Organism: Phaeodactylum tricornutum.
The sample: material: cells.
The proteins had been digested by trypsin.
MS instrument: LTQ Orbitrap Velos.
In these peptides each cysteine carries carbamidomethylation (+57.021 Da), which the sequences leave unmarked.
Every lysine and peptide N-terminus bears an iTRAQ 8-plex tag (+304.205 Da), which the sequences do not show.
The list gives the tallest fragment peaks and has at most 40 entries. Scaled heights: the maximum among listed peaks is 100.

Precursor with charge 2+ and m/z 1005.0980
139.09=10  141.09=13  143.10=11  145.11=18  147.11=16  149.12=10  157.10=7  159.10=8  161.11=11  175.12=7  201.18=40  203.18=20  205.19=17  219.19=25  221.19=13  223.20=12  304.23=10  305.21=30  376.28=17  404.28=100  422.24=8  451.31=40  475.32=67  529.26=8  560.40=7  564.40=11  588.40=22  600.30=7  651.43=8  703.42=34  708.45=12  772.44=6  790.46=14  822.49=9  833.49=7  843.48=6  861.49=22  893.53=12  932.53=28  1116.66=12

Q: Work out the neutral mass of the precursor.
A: 2008.181 Da. Working: subtract the proton mass 1.00728 from the m/z, then multiply by 2.

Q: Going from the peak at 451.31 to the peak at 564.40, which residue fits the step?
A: The match is leucine or isoleucine (L/I): gap 113.09, residue mass 113.08.

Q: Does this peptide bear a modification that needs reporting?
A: No, none to report.

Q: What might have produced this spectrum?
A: VAIDSAAALANGSLK [secure, 99%]

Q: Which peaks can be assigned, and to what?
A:
305.21	tag ion
376.28	a1
404.28	b1
451.31	y1
475.32	b2
560.40	a3
564.40	y2
588.40	b3
651.43	y3
703.42	b4
708.45	y4
772.44	b5-H2O
790.46	b5
822.49	y5
833.49	a6
843.48	b6-H2O
861.49	b6
893.53	y6
932.53	b7
1116.66	b9

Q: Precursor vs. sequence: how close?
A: +1.8 ppm, based on a calculated m/z of 1005.0962.

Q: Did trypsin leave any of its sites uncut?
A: None.